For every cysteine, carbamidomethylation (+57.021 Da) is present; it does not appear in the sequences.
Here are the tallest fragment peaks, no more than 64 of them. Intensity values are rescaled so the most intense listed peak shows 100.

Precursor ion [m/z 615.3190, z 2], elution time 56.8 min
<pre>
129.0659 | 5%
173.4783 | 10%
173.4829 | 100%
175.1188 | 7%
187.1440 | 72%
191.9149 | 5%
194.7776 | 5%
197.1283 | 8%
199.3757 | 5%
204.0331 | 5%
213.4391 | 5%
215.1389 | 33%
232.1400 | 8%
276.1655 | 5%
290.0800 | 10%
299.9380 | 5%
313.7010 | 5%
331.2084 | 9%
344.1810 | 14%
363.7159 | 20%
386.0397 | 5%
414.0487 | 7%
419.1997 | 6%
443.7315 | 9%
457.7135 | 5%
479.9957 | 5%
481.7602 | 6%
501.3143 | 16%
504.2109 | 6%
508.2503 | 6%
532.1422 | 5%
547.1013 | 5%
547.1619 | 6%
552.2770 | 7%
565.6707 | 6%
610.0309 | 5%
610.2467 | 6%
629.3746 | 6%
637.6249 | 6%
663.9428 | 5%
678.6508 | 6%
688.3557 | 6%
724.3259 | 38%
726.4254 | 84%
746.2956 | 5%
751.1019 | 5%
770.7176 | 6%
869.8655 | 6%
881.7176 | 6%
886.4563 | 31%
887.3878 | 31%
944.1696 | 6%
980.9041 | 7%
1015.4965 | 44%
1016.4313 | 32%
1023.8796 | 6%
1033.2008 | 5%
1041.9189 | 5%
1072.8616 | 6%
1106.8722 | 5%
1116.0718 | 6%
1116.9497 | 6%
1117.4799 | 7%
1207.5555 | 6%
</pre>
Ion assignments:
| m/z | ion |
|---|---|
| 726.4254 | y7 |
| 187.1440 | a2 |
| 1015.4965 | y9 |
| 215.1389 | b2 |
| 886.4563 | y8 |
| 363.7159 | y7(2+) |
| 501.3143 | y5 |
| 344.1810 | b3 |
| 290.0800 | int(EC) |
| 443.7315 | y8(2+) |
| 331.2084 | y3 |
| 197.1283 | b2-H2O |
| 232.1400 | y2 |
| 175.1188 | y1 |
| 504.2109 | b4 |
| 508.2503 | y9(2+) |
| 629.3746 | y6 |
Top candidate: TLECPQGIVGR (99%)
Modifications: only the fixed ones; Formula: C51H88N16O17S; Monoisotopic mass: 1228.6234 Da; Mass error: +0.0 ppm; Matched intensity: 46%; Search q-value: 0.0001
Probable second peptide in the scan: LTEYGDEFTR/2 at m/z 615.79, with y2 276.1655, y4 552.2770, y6 724.3259, y7 887.3878, y8 1016.4313, y9 1117.4799

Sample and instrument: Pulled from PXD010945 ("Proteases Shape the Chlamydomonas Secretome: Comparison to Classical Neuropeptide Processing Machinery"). Biological source: Chlamydomonas reinhardtii. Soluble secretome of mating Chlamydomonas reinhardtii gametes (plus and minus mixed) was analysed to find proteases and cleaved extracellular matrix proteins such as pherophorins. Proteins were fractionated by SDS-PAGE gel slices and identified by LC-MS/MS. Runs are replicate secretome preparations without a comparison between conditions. Experimental condition: material: soluble secretome of mating gametes; extract: SDS-PAGE gel slice, tryptic digest. The protease used was trypsin. Spectra were recorded on Orbitrap Fusion using HCD fragmentation.